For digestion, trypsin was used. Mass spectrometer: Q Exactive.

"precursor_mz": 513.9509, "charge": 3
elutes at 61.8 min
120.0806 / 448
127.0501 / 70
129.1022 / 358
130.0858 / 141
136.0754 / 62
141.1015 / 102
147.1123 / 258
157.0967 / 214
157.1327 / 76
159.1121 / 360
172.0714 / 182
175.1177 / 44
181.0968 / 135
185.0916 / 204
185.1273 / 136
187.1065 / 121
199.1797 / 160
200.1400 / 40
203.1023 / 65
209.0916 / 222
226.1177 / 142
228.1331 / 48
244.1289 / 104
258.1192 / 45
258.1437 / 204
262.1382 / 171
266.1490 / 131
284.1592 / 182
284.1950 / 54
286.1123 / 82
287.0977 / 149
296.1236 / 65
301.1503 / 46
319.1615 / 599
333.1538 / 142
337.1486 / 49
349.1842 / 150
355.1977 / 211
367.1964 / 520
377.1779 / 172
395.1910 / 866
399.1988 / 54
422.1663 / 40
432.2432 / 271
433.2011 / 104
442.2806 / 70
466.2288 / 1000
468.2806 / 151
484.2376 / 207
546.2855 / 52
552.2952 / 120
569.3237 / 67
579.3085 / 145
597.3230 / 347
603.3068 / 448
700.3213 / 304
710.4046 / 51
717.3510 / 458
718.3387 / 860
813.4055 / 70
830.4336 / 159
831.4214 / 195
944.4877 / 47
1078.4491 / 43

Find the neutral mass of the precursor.
With 1.00728 as the proton mass, (m/z − 1.00728) × 3 = 1538.831 Da.

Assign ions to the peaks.
y1+ (147.11); y2+ (262.14); y3+ (319.16); y4+ (432.24); y5+ (546.29); y6+ (603.31); y7+ (717.35); y8+ (830.43); b5+ (484.24); b6+ (597.32); b7+ (710.40); y1-H2O+ (129.10); y1-NH3+ (130.09); y2-H2O+ (244.13); y3-H2O+ (301.15); y7-NH3+ (700.32); y8-NH3+ (813.41); b2-H2O+ (209.09); b3-H2O+ (296.12); b4-H2O+ (395.19); b5-H2O+ (466.23); b6-H2O+ (579.31); a6+ (569.32); int PS-CO (157.10); int AL-CO (157.13); int SV-CO (159.11); int NG (172.07); int PS (185.09); int AL (185.13); int SV (187.11); int IN-CO (200.14); int IN (228.13); int SVA (258.14); int PSV-H2O (266.15); int PSV (284.16); int VAL (284.20); int NGN (286.11); int PSVA (355.20); int INGN (399.20); int PSVAL (468.28)

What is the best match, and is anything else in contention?
EPSVALIINGNLGDK
Chance of being right: 0.99
Alternative assignments: n/a